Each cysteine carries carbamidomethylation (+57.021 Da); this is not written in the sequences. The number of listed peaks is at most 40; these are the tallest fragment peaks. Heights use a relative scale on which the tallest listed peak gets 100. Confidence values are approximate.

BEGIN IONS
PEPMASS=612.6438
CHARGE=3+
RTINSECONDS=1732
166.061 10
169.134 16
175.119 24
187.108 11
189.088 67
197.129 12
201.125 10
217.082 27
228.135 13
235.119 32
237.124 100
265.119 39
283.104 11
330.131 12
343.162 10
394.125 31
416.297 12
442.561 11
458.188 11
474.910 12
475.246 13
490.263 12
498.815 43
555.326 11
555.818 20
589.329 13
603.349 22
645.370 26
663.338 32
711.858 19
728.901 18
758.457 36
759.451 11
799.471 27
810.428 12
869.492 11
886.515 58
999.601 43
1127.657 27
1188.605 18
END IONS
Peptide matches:
  DTYDDVQIQINDLKR	confident, 99%
Modifications: none
Matched intensity: 65%
Bond coverage: 9 of 14
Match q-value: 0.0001
Residues whose order the peaks leave open: D1-T2, D4-V6, N11-D12, L13-K14
Explained peaks: y1+ (175.119), a2+ (189.088), b2+ (217.082), VQ internal (228.135), TY-CO internal (237.124), TY internal (265.119), DDV internal (330.131), DVQ internal (343.162), YDD internal (394.125), y3+ (416.297), DDVQ internal (458.188), y9-H2O++ (555.326), y9-NH3++ (555.818), y5+ (645.370), y12++ (728.901), y6+ (758.457), y13++ (810.428), y7-NH3+ (869.492), y7+ (886.515), y8+ (999.601), y9+ (1127.657)

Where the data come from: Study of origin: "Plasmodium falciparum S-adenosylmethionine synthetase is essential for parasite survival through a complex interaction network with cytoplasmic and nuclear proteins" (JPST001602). Conditions of this sample: organism: Plasmodium falciparum; strain: NF54; extract: streptavidin pull-down of biotinylated proteins; method: nanoLC-MS/MS Orbitrap Exploris 480 DDA positive mode. Proteins were cut into peptides with trypsin. Fragmented by HCD.